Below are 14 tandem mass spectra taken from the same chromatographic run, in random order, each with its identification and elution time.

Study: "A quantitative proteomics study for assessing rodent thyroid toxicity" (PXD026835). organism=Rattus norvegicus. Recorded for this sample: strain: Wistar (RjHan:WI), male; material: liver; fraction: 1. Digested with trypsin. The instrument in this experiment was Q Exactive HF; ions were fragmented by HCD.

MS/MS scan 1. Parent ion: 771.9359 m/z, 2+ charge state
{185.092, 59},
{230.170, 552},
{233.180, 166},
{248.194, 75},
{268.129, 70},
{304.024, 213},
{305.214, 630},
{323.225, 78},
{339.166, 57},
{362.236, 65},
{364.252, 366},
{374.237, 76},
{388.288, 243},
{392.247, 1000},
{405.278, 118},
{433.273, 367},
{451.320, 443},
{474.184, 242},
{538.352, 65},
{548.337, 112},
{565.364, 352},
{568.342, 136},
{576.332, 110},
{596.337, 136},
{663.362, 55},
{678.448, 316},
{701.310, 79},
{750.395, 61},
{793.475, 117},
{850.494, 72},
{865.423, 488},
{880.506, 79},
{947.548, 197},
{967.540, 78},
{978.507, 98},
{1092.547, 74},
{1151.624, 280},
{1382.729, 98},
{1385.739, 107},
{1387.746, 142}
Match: (+304.21)-SPSSSDINK(+304.21)
Confidence in the match: 99%
What each peak is:
mz,ion
392.247,b1
305.214,whole tag
865.423,b6
451.320,y1
364.252,a1
565.364,y2
678.448,y3
1151.624,y8
474.184,internal PSSSD
793.475,y4
548.337,a3
576.332,b3
978.507,b7
880.506,y5
967.540,y6
1092.547,b8
750.395,b5
185.092,internal PS
663.362,b4
RT (min): 42.0

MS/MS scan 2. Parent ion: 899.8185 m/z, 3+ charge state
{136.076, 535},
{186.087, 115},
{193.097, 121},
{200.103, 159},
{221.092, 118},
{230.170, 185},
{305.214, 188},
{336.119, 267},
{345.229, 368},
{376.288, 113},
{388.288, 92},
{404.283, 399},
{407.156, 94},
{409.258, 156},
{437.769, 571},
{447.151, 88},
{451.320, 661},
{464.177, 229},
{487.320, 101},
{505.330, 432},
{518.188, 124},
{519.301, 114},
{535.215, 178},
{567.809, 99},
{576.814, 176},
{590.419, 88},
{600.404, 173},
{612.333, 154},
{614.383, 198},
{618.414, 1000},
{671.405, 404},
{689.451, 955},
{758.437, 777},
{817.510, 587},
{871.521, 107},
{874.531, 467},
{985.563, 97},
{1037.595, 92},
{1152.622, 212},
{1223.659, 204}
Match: (+304.21)-VTIAQGYDALSSMANISGYK(+304.21)
Confidence in the match: 99%
What each peak is:
mz,ion
618.414,b3
689.451,b4
758.437,y4
451.320,y1
817.510,b5
136.076,imm Y
874.531,b6
505.330,b2
671.405,y3
404.283,b1
336.119,internal GYD
464.177,internal QGYD
1152.622,b8
1223.659,b9
614.383,y2
305.214,whole tag
600.404,b3-H2O
200.103,internal AQ
193.097,internal GY-CO
221.092,internal GY
186.087,internal QG
376.288,a1
871.521,y5
487.320,b2-H2O
985.563,y6
407.156,internal GYDA
1037.595,b7
590.419,a3
RT (min): 109.1

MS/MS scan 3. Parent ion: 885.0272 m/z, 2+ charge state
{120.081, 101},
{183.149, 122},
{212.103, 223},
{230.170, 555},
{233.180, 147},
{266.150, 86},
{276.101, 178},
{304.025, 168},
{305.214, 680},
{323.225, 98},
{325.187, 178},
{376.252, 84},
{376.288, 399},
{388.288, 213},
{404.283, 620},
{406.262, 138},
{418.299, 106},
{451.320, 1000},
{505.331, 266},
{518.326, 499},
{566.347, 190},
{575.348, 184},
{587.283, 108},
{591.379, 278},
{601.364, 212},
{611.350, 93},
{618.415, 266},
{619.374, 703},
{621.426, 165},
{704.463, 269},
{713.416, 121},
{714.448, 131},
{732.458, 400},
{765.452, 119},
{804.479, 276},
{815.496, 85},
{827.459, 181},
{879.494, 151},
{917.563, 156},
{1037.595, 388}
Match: (+304.21)-VNTLPLNFDK(+304.21)
Confidence in the match: 99%
What each peak is:
mz,ion
451.320,y1
619.374,b3
305.214,whole tag
404.283,b1
518.326,b2
732.458,b4
376.288,a1
1037.595,y6
591.379,a3
704.463,a4
601.364,b3-H2O
566.347,y2
827.459,y4
325.187,internal PLN
714.448,b4-H2O
713.416,y3
587.283,internal PLNFD
120.081,imm F
RT (min): 86.6

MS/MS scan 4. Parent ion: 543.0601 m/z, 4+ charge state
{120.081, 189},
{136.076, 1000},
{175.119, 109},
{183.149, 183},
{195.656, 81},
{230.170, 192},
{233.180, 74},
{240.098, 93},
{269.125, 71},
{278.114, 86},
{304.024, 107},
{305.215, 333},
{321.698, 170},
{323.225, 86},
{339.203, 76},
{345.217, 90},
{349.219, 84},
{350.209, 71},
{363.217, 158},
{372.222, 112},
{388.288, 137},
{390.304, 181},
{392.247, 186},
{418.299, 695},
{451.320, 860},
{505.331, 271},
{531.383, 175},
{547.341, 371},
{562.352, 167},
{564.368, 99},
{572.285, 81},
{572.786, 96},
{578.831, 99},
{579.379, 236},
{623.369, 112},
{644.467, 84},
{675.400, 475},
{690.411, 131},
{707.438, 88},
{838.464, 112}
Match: (+304.21)-IEQYNATQPLQQK(+304.21)
Confidence in the match: 99%
What each peak is:
mz,ion
136.076,imm Y
451.320,y1
418.299,b1
675.400,b3
547.341,b2
305.215,whole tag
579.379,y2
390.304,a1
562.352,y2-NH3
690.411,y3-NH3
838.464,b4
707.438,y3
278.114,internal YN
339.203,internal QPL
RT (min): 65.9

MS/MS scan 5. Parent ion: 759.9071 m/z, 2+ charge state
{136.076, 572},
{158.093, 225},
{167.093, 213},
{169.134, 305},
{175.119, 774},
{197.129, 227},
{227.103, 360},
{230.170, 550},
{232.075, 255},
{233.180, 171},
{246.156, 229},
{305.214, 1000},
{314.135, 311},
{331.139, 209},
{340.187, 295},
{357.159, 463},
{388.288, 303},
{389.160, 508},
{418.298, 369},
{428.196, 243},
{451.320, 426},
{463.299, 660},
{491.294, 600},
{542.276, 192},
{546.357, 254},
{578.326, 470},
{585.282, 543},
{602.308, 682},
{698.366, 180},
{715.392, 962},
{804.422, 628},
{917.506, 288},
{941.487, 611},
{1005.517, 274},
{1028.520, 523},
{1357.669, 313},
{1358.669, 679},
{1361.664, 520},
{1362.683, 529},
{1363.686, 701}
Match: (+304.21)-WSPELPVC(+57.02)AR
Confidence in the match: 99%
What each peak is:
mz,ion
305.214,whole tag
715.392,y6
175.119,y1
602.308,y5
463.299,a1
804.422,b4
941.487,y8
491.294,b1
585.282,y5-NH3
1028.520,y9
389.160,y3-NH3
578.326,b2
357.159,internal PVC(+57.02)
227.103,internal PE
314.135,internal SPE
169.134,internal PV-CO
340.187,internal PEL
917.506,b5
232.075,internal C(+57.02)A
428.196,internal PVC(+57.02)A
246.156,y2
197.129,internal PV
158.093,y1-NH3
698.366,y6-NH3
RT (min): 76.7

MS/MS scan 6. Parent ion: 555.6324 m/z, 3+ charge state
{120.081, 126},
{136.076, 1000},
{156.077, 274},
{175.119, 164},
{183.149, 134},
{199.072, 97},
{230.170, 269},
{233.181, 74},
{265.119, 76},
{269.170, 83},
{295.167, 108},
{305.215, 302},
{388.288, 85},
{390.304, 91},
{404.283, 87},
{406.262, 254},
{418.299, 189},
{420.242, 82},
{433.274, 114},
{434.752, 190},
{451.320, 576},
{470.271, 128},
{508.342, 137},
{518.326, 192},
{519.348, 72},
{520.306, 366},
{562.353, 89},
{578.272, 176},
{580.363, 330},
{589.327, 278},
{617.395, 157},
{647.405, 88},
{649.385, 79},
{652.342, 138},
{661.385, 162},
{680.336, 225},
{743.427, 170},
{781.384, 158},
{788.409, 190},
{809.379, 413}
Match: (+304.21)-TNC(+57.02)ELYEK(+304.21)
Confidence in the match: 99%
What each peak is:
mz,ion
136.076,imm Y
451.320,y1
809.379,b4
520.306,b2
580.363,y2
305.215,whole tag
406.262,b1
680.336,b3
743.427,y3
781.384,a4
652.342,a3
562.353,y2-H2O
420.242,y4-NH3++
RT (min): 52.8

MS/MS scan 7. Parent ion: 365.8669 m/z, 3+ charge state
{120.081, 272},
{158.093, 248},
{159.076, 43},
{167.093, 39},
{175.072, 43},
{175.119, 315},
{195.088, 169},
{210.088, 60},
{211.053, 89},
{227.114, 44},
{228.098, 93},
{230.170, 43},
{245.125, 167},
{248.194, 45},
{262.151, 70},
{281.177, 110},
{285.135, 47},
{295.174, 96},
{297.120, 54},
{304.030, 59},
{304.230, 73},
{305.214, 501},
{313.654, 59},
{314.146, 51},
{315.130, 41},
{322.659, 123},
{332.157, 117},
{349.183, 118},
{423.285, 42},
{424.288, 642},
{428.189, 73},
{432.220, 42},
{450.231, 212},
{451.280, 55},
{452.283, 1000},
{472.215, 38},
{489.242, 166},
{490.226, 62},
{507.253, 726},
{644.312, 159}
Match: (+304.21)-FHGTSSR
Confidence in the match: 99%
What each peak is:
mz,ion
452.283,b1
507.253,y5
424.288,a1
305.214,whole tag
175.119,y1
120.081,imm F
158.093,y1-NH3
450.231,y4
195.088,internal HG
245.125,y2-NH3
489.242,y5-H2O
644.312,y6
322.659,y6++
349.183,y3
332.157,y3-NH3
295.174,b2++
262.151,y2
490.226,y5-NH3
313.654,y6-H2O++
314.146,y6-NH3++
175.072,internal SS
159.076,internal GT
432.220,y4-H2O
167.093,internal HG-CO
RT (min): 19.2

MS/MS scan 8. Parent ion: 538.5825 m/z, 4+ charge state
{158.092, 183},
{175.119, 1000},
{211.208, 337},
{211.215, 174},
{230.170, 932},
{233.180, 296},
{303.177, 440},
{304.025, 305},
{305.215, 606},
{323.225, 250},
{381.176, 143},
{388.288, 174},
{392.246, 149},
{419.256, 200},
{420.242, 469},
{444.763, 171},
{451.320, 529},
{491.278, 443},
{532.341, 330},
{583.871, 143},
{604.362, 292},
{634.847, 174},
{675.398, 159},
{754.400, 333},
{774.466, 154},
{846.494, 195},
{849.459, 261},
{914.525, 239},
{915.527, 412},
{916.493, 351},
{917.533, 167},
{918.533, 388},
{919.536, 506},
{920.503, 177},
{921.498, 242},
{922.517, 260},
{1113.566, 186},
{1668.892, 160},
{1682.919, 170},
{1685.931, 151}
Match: (+304.21)-DAIAGRPPADK(+304.21)K(+304.21)
Confidence in the match: 99%
What each peak is:
mz,ion
305.215,whole tag
451.320,y1
420.242,b1
491.278,b2
604.362,b3
634.847,b10++
444.763,b6++
675.398,b4
774.466,y9++
392.246,a1
381.176,internal PPAD
583.871,y5++
RT (min): 41.1

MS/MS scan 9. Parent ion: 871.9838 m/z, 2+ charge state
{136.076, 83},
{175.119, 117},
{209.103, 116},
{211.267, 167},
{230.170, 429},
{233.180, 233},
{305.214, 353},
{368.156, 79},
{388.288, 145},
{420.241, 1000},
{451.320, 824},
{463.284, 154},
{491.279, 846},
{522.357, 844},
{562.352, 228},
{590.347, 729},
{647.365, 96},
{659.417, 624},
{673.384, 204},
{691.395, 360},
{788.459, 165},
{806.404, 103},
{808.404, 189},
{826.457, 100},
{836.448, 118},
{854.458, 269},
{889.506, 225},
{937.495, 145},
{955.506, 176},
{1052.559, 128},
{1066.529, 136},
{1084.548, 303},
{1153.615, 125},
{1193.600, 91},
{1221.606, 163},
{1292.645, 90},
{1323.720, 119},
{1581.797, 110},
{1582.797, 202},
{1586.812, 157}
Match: (+304.21)-DAVTYTEHAK(+304.21)
Confidence in the match: 99%
What each peak is:
mz,ion
420.241,b1
491.279,b2
522.357,y2
451.320,y1
590.347,b3
659.417,y3
691.395,b4
305.214,whole tag
1084.548,b7
854.458,b5
562.352,a3
889.506,y5
673.384,b4-H2O
955.506,b6
788.459,y4
1221.606,b8
463.284,a2
937.495,b6-H2O
1066.529,b7-H2O
1153.615,y7
1323.720,y9
836.448,b5-H2O
209.103,internal HA
826.457,a5
1292.645,b9
136.076,imm Y
368.156,internal TEH
RT (min): 43.9

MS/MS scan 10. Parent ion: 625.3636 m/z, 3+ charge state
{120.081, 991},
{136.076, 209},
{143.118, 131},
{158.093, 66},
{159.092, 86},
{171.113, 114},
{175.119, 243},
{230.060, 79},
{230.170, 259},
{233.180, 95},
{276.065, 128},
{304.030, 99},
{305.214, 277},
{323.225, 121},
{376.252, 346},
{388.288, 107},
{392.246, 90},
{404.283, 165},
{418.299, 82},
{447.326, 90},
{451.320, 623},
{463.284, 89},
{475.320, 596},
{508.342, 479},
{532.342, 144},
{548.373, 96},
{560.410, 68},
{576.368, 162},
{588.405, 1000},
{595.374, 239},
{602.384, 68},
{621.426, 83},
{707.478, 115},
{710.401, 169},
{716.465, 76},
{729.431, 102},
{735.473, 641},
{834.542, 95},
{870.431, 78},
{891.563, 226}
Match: (+304.21)-AVLFVGLC(+57.02)DSGK(+304.21)
Confidence in the match: 99%
What each peak is:
mz,ion
588.405,b3
120.081,imm F
735.473,b4
451.320,y1
475.320,b2
508.342,y2
376.252,b1
305.214,whole tag
595.374,y3
891.563,b6
710.401,y4
143.118,internal GL-CO
276.065,internal C(+57.02)D
707.478,a4
171.113,internal GL
834.542,b5
447.326,a2
870.431,y5
560.410,a3
RT (min): 92.8

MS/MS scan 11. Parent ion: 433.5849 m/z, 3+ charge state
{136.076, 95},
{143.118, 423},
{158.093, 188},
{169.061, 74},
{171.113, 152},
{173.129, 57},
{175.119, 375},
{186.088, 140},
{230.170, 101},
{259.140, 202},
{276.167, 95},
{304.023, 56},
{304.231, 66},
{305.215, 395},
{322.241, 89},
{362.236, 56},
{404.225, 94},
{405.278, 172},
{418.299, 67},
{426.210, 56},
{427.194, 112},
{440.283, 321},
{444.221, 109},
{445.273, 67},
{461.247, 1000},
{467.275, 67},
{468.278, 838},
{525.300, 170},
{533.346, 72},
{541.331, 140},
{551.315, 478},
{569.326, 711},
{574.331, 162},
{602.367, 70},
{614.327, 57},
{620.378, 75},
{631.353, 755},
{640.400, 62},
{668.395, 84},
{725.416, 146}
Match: (+304.21)-YTVGLGQTR
Confidence in the match: 99%
What each peak is:
mz,ion
461.247,y4
468.278,b1
631.353,y6
569.326,b2
551.315,b2-H2O
143.118,internal GL-CO
305.215,whole tag
175.119,y1
440.283,a1
259.140,y2-NH3
158.093,y1-NH3
574.331,y5
171.113,internal GL
725.416,b4
541.331,a2
186.088,internal GQ
444.221,y4-NH3
136.076,imm Y
276.167,y2
404.225,y3
668.395,b3
640.400,a3
614.327,y6-NH3
RT (min): 51.3

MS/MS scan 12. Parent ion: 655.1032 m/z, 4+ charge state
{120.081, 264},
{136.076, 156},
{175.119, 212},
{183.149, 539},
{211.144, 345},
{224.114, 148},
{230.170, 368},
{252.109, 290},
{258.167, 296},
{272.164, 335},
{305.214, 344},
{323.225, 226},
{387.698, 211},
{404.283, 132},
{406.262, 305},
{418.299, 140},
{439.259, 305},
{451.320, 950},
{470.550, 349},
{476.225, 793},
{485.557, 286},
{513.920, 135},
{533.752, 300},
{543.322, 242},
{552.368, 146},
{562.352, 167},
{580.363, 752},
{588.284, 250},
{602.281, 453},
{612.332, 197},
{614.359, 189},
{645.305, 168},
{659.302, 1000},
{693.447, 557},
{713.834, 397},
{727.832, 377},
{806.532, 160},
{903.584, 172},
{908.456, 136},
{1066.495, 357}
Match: (+304.21)-THAC(+57.02)YEHNHIFPLLEK(+304.21)
Confidence in the match: 99%
What each peak is:
mz,ion
659.302,b8++
451.320,y1
580.363,y2
693.447,y3
183.149,internal PL-CO
602.281,b7++
727.832,b9++
1066.495,b6
211.144,internal PL
305.214,whole tag
272.164,b2++
406.262,b1
533.752,b6++
252.109,internal HN
485.557,b9+++
120.081,imm F
543.322,b2
387.698,b4++
614.359,b3
903.584,y5
562.352,y2-H2O
806.532,y4
136.076,imm Y
224.114,internal HN-CO
RT (min): 64.3

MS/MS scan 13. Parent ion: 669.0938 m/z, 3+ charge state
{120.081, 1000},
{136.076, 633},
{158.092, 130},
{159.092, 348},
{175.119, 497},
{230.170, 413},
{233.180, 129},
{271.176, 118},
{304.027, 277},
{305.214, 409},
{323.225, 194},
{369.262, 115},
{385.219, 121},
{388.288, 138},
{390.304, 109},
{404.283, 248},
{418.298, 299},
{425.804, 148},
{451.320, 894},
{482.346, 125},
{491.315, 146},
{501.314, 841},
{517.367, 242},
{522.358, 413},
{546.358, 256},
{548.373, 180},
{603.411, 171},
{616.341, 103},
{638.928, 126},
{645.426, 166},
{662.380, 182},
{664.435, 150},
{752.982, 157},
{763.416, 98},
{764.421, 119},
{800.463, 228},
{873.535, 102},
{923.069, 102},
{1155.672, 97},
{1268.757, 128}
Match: (+304.21)-K(+304.21)LLLEALDVNIR
Confidence in the match: 99%
What each peak is:
mz,ion
501.314,y4
175.119,y1
305.214,whole tag
800.463,y7
603.411,b5++
752.982,b8++
425.804,b2++
158.092,y1-NH3
1268.757,y11
638.928,b6++
482.346,b3++
385.219,y3-NH3
271.176,y2-NH3
369.262,b1++
616.341,y5
1155.672,y10
RT (min): 115.0

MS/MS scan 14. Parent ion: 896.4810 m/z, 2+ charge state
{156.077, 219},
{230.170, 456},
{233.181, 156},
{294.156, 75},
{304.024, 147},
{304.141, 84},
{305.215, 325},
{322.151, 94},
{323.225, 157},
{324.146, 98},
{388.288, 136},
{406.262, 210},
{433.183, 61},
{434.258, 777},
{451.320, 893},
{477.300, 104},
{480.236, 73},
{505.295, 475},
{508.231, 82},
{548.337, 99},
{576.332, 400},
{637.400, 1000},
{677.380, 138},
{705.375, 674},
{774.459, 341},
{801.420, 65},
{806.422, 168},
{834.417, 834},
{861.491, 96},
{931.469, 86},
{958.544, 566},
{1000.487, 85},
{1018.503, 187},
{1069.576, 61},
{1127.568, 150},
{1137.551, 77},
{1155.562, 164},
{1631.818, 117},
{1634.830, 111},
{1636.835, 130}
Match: (+304.21)-EAAEEPSHWK(+304.21)
Confidence in the match: 99%
What each peak is:
mz,ion
637.400,y2
451.320,y1
834.417,b5
434.258,b1
705.375,b4
958.544,y5
505.295,b2
576.332,b3
774.459,y3
305.215,whole tag
406.262,a1
1018.503,b7
806.422,a5
1155.562,b8
1127.568,a8
677.380,a4
477.300,a2
548.337,a3
324.146,internal HW
861.491,y4
322.151,internal PSH
931.469,b6
1000.487,b7-H2O
304.141,internal PSH-H2O
508.231,internal PSHW
1137.551,b8-H2O
1069.576,y6-H2O
RT (min): 47.4